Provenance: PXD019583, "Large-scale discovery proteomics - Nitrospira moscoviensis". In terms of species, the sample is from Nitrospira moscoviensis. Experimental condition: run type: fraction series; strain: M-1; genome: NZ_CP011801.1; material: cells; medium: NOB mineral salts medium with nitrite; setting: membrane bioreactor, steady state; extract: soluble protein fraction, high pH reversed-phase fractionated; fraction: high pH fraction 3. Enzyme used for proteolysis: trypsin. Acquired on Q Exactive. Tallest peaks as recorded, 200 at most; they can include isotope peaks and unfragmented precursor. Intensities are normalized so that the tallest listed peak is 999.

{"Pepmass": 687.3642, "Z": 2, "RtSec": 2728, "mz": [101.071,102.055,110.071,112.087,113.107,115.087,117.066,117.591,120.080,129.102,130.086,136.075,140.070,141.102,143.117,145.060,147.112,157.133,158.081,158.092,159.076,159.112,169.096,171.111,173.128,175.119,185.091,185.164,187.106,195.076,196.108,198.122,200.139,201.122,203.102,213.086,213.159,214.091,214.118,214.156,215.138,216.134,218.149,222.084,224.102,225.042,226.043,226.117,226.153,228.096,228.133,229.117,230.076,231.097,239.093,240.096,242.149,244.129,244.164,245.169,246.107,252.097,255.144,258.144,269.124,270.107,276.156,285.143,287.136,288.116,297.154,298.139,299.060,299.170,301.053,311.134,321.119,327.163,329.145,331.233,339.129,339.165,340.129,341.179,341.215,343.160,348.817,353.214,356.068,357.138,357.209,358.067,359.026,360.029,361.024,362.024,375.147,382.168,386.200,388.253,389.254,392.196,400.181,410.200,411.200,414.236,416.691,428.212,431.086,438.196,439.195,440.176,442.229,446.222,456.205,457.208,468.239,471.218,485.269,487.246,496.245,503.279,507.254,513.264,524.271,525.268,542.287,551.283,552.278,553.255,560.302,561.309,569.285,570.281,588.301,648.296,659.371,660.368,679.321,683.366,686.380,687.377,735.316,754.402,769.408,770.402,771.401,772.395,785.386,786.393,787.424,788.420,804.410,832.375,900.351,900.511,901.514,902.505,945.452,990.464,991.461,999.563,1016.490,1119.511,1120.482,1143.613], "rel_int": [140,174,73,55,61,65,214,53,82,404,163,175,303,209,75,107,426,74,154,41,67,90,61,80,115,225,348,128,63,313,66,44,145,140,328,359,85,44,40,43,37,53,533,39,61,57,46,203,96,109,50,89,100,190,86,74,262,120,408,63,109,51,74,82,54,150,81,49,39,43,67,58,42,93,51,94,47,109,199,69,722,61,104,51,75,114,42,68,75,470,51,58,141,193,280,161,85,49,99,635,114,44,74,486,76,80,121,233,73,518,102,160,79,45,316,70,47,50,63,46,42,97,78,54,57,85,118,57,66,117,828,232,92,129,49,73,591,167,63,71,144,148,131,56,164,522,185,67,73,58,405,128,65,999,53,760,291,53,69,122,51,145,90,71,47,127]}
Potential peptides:
1) ETGSVIQVGDGIAK | very high, 99%
Molecular formula: C58H100N16O22
Matched intensity: 44%
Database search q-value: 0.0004
From protein: ATP synthase subunit alpha (atpA, A0A0K2G725)
Precursor neutral mass: 1372.714 Da
Order not fixed by the main ion series: E1-T2
Peaks accounted for: 101.071 = immonium Q; 102.055 = a1; 129.102 = y1-H2O; 130.086 = y1-NH3; 147.112 = y1; 200.139 = y2-H2O; 201.122 = y2-NH3; 203.102 = a2; 213.086 = b2-H2O; 214.091 = b2-H2O M+1; 218.149 = y2; 226.117 = GSV-H2O internal; 228.096 = TGS-H2O internal; 230.076 = GDG internal; 231.097 = b2; 242.149 = GIA internal; 244.129 = GSV internal; 246.107 = TGS internal; 270.107 = b3-H2O; 288.116 = b3; 329.145 = VGDG internal; 331.233 = y3; 341.215 = VIQ internal; 343.160 = GDGI internal; 357.138 = b4-H2O; 357.209 = GSVI internal; 375.147 = b4; 388.253 = y4; 389.254 = y4 M+1; 400.181 = QVGD internal; 456.205 = b5-H2O; 457.208 = b5-H2O M+1; 485.269 = y5-H2O; 503.279 = y5; 542.287 = y6-H2O; 560.302 = y6; 561.309 = y6 M+1; 569.285 = b6-H2O; 659.371 = y7; 660.368 = y7 M+1; 770.402 = y8-NH3; 771.401 = y8-NH3 M+1; 787.424 = y8; 788.420 = y8 M+1; 900.511 = y9; 901.514 = y9 M+1